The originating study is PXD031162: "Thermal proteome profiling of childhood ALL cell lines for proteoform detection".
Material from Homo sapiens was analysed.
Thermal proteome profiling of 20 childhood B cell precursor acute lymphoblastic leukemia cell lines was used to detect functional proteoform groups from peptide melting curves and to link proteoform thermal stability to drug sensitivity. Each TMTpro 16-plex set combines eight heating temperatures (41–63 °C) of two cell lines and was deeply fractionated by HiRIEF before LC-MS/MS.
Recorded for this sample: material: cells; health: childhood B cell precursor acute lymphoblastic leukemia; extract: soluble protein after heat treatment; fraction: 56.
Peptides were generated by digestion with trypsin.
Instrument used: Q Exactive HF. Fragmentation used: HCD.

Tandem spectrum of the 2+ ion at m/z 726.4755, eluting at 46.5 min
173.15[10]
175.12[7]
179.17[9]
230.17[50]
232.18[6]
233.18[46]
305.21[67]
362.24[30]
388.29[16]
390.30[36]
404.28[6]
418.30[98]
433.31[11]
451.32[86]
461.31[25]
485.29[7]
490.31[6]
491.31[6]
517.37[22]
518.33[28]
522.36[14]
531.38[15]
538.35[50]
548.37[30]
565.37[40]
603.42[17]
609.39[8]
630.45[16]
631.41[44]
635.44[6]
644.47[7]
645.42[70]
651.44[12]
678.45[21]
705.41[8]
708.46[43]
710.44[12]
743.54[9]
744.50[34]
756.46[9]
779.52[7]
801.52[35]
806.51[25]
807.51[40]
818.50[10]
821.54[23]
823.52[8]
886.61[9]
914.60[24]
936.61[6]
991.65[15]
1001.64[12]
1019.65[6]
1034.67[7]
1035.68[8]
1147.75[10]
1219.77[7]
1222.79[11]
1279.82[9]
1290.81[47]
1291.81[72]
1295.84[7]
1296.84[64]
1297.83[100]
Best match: [+304.2071]-GVGLLGISK[+304.2071]
Match confidence: 99%
PTMs: a TMTpro tag on the N-terminus and a TMTpro tag on K9
Theoretical neutral mass: 1450.9368 Da
Backbone bonds with an ion: 8 of 8
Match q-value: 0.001
Precursor neutral mass: 1450.936 Da
Residues whose order the peaks leave open: none
Annotated peaks:
y1+	451.32
y2+	538.35
y3+	651.44
y4+	708.46
y5+	821.54
y7+	991.65
b1+	362.24
b2+	461.31
b3+	518.33
b4+	631.41
b5+	744.50
b6+	801.52
b7+	914.60
b8+	1001.64
a2+	433.31
a4+	603.42
a7+	886.61
tag ion	305.21